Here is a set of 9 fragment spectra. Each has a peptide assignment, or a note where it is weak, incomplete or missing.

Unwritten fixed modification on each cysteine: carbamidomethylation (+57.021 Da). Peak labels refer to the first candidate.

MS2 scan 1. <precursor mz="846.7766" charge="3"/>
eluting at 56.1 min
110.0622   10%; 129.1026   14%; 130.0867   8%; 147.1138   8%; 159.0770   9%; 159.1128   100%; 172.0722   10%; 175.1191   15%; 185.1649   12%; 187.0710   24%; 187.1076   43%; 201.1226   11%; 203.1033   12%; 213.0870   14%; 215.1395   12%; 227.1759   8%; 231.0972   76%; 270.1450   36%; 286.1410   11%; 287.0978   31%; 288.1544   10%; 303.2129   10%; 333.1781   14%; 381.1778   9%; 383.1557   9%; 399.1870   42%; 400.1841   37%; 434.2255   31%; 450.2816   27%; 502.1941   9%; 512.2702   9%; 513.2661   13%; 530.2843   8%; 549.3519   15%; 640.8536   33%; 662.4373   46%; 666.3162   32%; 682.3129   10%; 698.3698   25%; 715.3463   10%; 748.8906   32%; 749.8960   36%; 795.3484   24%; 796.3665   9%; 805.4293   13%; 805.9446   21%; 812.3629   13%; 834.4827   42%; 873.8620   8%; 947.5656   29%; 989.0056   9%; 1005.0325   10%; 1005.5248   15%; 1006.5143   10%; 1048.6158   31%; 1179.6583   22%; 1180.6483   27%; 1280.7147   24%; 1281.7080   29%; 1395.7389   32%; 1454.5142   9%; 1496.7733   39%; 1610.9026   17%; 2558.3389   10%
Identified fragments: 175.12 y1, 303.21 y2, 450.28 y3, 549.35 y4, 662.44 y5, 834.48 y7, 947.57 y8, 1048.62 y9, 1179.66 y10, 1280.71 y11, 640.85 y11++, 1395.74 y12, 698.37 y12++, 1496.77 y13, 748.89 y13++, 805.43 y14++, 1005.03 y18++, 187.11 b2, 288.15 b3, 530.28 b5, 270.15 b3-H2O, 399.19 b4-H2O, 512.27 b5-H2O, 159.11 a2, 172.07 int. NG, 201.12 int. VT, 203.10 int. TE-CO, 213.09 int. TE-H2O, 215.14 int. IT, 227.18 int. II, 231.10 int. TE, 286.14 int. GDI, 287.10 int. NGD, 400.18 int. LNGD, 1281.71 y11 iso1
Hits: {"SVTELNGDIITN[Deamidated]TMTLGDIVFKR": "confident"}
From protein: Fatty acid-binding protein, liver (FABP1, P07148); Neutral mass: 2537.308 Da

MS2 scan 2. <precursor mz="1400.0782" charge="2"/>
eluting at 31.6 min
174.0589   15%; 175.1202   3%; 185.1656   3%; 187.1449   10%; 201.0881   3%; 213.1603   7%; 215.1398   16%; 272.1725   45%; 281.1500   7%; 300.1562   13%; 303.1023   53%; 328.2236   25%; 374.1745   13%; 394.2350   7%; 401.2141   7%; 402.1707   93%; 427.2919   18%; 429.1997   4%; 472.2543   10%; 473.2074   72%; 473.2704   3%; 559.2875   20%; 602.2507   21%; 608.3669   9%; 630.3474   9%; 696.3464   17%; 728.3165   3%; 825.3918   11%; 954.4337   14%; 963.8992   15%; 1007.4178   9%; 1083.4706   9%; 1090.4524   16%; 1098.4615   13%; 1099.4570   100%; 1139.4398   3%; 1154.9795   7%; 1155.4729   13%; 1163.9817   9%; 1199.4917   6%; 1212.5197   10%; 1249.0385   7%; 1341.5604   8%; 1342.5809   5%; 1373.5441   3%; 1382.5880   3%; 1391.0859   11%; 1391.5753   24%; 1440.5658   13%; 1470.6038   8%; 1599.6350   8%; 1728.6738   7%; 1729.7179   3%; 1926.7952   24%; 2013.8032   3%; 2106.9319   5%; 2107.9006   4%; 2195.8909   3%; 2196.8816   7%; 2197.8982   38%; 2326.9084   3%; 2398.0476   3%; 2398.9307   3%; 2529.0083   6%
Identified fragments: 175.12 y1, 272.17 y2, 401.21 y3, 472.25 y4, 559.29 y5, 696.35 y6, 825.39 y7, 954.43 y8, 1083.47 y9, 1212.52 y10, 1341.56 y11, 1470.60 y12, 1599.64 y13, 1728.67 y14, 1926.80 y16, 963.90 y16++, 2013.80 y17, 1007.42 y17++, 2197.90 y19, 1099.46 y19++, 1163.98 y20++, 1199.49 y21++, 1249.04 y22++, 174.06 b1, 303.10 b2, 402.17 b3, 473.21 b4, 602.25 b5, 2398.93 b21, 1090.45 y19-H2O++, 1154.98 y20-H2O++, 1155.47 y20-NH3++, 1440.57 b13-H2O, 374.17 a3, 1391.09 p-H2O++, 1391.58 p-NH3++, 201.09 int. AE, 300.16 int. EVA, 429.20 int. EVAE
Hits: {"[Acetyl]-MEVAEPSSPTEEEEEEEEHSAEPR": "confident"}
From protein: BRISC and BRCA1-A complex member 1 (BABAM1, Q9NWV8); Neutral mass: 2798.142 Da

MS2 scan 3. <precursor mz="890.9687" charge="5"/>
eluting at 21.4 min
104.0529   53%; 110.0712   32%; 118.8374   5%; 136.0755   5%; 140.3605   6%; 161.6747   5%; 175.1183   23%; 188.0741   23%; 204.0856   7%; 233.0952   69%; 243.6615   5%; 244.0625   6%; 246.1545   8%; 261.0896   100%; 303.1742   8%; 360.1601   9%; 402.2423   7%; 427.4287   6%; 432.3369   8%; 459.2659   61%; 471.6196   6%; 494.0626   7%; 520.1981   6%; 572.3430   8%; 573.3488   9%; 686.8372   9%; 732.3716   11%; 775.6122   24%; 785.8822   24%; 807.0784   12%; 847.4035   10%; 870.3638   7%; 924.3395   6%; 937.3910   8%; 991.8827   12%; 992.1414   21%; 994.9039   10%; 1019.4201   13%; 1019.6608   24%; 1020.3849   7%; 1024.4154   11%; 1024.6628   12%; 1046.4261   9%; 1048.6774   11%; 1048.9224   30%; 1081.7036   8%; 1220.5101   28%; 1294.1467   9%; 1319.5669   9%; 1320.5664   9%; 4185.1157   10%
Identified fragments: 175.12 y1, 303.17 y2, 402.24 y3, 459.27 y4, 572.34 y5, 732.37 y6, 847.40 y7, 1220.51 y10, 1319.57 y11, 261.09 b2, 360.16 b3, 870.36 y15-H2O++, 233.10 a2, 104.05 imm(M), 110.07 imm(H), 1320.57 y11 iso1
Hits: {"MEVQGEEEKREDKEDEEDEEDDDVSHVDEEDCLGVQR": "fairly confident"}
From protein: Peroxisomal membrane protein PEX14 (PEX14, O75381); Neutral mass: 4449.807 Da

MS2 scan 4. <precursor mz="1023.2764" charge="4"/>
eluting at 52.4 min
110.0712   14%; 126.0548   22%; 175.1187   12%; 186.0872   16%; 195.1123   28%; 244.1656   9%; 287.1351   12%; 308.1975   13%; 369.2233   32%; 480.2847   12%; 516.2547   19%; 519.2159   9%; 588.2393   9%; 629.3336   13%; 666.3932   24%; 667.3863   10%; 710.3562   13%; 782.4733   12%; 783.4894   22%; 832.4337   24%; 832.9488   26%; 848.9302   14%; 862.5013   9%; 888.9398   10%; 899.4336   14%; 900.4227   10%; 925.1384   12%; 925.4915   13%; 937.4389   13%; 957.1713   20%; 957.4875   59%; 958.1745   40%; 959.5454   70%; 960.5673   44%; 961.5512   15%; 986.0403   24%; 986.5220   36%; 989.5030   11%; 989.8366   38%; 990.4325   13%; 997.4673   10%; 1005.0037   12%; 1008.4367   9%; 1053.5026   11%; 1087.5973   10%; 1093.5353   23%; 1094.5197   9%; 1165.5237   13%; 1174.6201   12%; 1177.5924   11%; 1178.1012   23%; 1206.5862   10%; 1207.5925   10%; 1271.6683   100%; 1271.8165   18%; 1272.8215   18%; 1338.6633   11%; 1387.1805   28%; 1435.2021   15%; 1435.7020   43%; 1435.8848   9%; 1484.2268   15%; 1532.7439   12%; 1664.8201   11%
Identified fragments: 175.12 y1, 369.22 y3, 666.39 y6, 862.50 y8, 480.28 y9++, 832.95 y16++, 986.52 y19++, 925.14 y27+++, 957.49 y28+++, 989.84 y29+++, 186.09 b2, 287.14 b3, 519.22 b5-H2O, 308.20 int. LPP, 516.25 int. PPPSH, 110.07 imm(H)
Hits: {"GQTSYSTTSLPPPPPSHPASQPPLPASHPSQ[Deamidated]PPVPSLPPR": "doubtful", "GQTSYSTTSLPPPPPSHPASQPPLPASHPSQPPVPSLPPR with an M+1 precursor": "doubtful", "GQTSYSTTSLPPPPPSHPASQ[Deamidated]PPLPASHPSQPPVPSLPPR": "doubtful"}
From protein: FYN-binding protein 1 (FYB1, O15117); Neutral mass: 4089.076 Da

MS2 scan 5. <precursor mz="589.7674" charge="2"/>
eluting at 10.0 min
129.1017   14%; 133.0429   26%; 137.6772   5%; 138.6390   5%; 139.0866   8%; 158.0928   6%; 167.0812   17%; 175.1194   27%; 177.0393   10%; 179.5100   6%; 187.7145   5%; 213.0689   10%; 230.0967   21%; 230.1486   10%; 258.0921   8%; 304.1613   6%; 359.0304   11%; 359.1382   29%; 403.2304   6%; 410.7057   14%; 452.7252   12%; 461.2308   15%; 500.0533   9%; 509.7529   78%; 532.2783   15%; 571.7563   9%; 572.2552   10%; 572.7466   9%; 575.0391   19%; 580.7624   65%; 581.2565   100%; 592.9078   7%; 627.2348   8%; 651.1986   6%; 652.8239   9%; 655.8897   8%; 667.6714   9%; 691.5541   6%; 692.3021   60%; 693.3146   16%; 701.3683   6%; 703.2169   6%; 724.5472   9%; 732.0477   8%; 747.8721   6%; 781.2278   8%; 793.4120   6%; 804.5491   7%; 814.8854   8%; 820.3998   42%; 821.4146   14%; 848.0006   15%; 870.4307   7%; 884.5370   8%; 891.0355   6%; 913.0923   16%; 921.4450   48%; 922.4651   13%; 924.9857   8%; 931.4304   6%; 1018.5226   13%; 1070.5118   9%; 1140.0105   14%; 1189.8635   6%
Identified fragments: 175.12 y1, 304.16 y2, 403.23 y3, 532.28 y4, 692.30 y5, 820.40 y6, 410.71 y6++, 921.45 y7, 461.23 y7++, 509.75 y8++, 258.09 b2, 359.14 b3, 158.09 y1-NH3, 133.04 a1, 230.10 a2, 580.76 p-H2O++, 581.26 p-NH3++, 230.15 int. TK
Hits: {"CPTKCEVER": "confident"}
From protein: Thyroglobulin (TG, P01266); Neutral mass: 1177.520 Da

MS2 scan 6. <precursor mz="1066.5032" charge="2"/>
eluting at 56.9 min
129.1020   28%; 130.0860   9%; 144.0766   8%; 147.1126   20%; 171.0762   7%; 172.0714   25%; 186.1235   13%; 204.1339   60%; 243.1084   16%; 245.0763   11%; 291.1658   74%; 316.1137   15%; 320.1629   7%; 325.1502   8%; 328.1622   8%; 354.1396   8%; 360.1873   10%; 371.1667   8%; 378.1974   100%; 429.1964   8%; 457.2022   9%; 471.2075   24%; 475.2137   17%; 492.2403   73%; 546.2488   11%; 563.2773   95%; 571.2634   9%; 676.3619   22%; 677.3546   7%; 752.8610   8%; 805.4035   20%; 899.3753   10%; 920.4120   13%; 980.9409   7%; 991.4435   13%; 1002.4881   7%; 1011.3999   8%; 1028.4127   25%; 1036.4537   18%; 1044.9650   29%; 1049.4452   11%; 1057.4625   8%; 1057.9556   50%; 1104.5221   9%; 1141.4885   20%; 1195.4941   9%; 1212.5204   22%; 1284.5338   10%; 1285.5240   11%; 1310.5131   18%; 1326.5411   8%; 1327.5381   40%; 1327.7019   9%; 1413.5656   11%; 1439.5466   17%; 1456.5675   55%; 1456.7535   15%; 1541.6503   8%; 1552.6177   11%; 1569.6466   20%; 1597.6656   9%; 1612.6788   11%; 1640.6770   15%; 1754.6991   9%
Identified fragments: 147.11 y1, 204.13 y2, 291.17 y3, 378.20 y4, 492.24 y5, 563.28 y6, 676.36 y7, 805.40 y8, 752.86 y14++, 172.07 b1, 243.11 b2, 371.17 b3, 571.26 b9++, 129.10 y1-H2O, 130.09 y1-NH3, 186.12 y2-H2O, 360.19 y4-H2O, 475.21 y5-NH3, 546.25 y6-NH3, 354.14 b3-NH3, 144.08 a1, 245.08 int. DE, 316.11 int. ADE, 328.16 int. AQQ, 429.20 int. DELA, 457.20 int. AQQE
Hits: {"[Carbamyl]-QAQQERDELADEIANSSGK": "confident"}
From protein: Myosin-9 (MYH9, P35579); Neutral mass: 2130.992 Da

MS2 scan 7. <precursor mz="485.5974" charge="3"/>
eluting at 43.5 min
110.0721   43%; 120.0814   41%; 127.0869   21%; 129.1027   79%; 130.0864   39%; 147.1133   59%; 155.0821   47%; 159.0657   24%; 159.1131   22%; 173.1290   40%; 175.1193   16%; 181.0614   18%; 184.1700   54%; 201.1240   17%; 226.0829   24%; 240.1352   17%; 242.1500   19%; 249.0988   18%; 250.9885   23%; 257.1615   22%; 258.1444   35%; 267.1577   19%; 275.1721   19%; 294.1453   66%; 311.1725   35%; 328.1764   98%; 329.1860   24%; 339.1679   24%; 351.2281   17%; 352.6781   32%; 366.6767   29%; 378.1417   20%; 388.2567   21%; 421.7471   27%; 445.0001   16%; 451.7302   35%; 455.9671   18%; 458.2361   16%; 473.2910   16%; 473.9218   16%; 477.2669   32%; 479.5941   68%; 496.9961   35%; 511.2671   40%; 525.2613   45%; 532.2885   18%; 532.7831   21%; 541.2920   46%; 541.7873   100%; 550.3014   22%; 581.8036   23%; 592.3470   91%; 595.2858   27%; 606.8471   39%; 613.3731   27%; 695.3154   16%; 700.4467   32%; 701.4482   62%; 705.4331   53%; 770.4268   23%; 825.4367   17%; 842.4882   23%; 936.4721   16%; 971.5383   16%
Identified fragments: 147.11 y1, 275.17 y2, 388.26 y3, 592.35 y5, 705.43 y6, 842.49 y7, 421.75 y7++, 971.54 y8, 550.30 y9++, 606.85 y10++, 129.10 y1-H2O, 130.09 y1-NH3, 257.16 y2-H2O, 258.14 y2-NH3, 477.27 y8-H2O++, 541.29 y9-H2O++, 541.79 y9-NH3++, 226.08 b2-NH3, 339.17 b3-NH3, 595.29 b5-H2O, 366.68 b6-H2O++, 451.73 b8-H2O++, 525.26 b9-H2O++, 581.80 b10-H2O++, 479.59 p-H2O+++, 242.15 int. IQ, 110.07 imm(H), 120.08 imm(F)
Hits: {"QNIQEHLGFLQK": "confident"}
From protein: Serine/threonine-protein kinase ATR (ATR, Q13535); Neutral mass: 1453.770 Da

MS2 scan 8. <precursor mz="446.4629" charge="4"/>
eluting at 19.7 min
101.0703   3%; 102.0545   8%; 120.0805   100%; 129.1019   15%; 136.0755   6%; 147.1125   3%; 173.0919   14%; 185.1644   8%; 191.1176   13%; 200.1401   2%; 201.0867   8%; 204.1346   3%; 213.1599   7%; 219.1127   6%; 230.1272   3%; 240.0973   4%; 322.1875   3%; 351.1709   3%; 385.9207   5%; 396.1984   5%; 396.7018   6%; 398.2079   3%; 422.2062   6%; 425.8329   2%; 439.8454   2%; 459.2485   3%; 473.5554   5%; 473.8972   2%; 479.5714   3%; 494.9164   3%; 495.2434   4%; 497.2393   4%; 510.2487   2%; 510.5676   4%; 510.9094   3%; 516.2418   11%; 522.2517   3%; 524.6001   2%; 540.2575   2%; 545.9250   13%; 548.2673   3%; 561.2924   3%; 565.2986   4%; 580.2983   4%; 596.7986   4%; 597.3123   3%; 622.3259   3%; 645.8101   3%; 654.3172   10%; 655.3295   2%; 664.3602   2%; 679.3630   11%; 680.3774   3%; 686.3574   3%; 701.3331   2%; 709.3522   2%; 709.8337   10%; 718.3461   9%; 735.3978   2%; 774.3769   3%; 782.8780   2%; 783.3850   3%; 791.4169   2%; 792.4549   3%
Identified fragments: 147.11 y1, 204.13 y2, 351.17 y3, 422.21 y4, 497.24 y9++, 561.29 y10++, 596.80 y11++, 398.21 y11+++, 654.32 y12++, 718.35 y13++, 782.88 y14++, 522.25 y14+++, 545.93 y15+++, 219.11 b2, 129.10 y1-H2O, 645.81 y12-NH3++, 709.35 y13-H2O++, 709.83 y13-NH3++, 191.12 a2, 173.09 int. AE-CO, 200.14 int. AK, 201.09 int. AE, 101.07 imm(Q), 102.05 imm(E), 120.08 imm(F), 783.39 y14++ iso1
Hits: {"FAEQDAKEEANKAM[Oxidation]GK": "confident"}
From protein: Peptidyl-prolyl cis-trans isomerase FKBP5 (FKBP5, Q13451); Neutral mass: 1781.822 Da

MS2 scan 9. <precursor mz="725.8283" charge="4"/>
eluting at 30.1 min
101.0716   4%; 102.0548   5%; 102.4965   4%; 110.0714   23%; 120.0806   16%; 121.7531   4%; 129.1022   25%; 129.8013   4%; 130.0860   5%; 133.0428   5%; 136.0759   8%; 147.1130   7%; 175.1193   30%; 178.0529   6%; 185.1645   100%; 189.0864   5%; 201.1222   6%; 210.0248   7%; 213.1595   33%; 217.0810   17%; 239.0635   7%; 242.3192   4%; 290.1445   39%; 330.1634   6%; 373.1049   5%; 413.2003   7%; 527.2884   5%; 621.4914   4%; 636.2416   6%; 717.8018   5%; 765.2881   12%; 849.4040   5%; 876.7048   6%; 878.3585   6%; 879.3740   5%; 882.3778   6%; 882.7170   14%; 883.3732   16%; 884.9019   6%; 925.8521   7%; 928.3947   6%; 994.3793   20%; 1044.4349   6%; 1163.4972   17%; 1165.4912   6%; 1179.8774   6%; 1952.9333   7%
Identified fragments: 175.12 y1, 290.14 y2, 636.24 y5, 765.29 y6, 878.36 y7, 1163.50 y10, 925.85 y15++, 994.38 y16++, 882.38 y22+++, 129.10 a1, 330.16 int. TDL, 102.05 imm(E), 110.07 imm(H), 133.04 imm(C(cam)), 882.72 y22+++ iso1
Hits: {"[Carbamyl]-LVTDLTKVHTECCHGDLLECADDR": "fairly confident"}
From protein: Albumin (ALB, P02768); Neutral mass: 2899.284 Da

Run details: Species sampled: Homo sapiens. Digestion protease: trypsin. The fragments were produced by HCD.